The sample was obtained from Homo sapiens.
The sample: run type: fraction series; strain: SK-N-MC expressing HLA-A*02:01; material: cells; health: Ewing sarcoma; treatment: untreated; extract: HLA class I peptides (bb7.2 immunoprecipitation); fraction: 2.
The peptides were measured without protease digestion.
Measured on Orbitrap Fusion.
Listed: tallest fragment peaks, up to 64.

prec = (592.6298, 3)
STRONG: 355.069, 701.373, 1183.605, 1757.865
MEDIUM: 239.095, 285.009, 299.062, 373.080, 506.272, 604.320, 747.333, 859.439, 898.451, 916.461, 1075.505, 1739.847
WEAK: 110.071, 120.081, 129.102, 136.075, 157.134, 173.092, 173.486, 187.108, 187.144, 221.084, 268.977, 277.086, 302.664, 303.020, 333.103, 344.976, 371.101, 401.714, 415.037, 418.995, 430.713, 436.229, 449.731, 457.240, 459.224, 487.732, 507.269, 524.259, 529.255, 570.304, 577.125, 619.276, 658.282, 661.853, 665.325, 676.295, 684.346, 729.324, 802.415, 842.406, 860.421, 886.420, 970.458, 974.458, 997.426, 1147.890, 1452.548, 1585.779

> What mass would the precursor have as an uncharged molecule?
The m/z less the proton mass (1.00728), all multiplied by 3, is 1774.868 Da.

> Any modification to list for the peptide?
Yes, the following: oxidation on M3.

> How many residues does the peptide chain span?
Its length is 18 residues.

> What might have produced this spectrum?
ATM[Oxidation]EGIGAIGGTPPAFNR
Confidence: firm

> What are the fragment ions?
701.373	y6
604.320	y5
916.461	y9
1075.505	b12
898.451	y9-H2O
747.333	b8
506.272	y10-H2O++
859.439	y8
860.421	b9
729.324	b8-H2O
619.276	b6
1585.779	y16-H2O
676.295	b7
842.406	b9-H2O
802.415	y7
449.731	y9-H2O++
684.346	y6-NH3
302.664	y5++
658.282	b7-H2O
401.714	y7++
120.081	immonium F
436.229	y3
173.092	b2
277.086	M[Oxidation]E internal
570.304	y12-H2O++
974.458	b11
507.269	y4

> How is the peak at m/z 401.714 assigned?
The peak at m/z 401.714 comes from y7++, that is, the last 7 residues (TPPAFNR), charge 2+.

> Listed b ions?
b2, b6, b7, b8, b9, b11 and b12.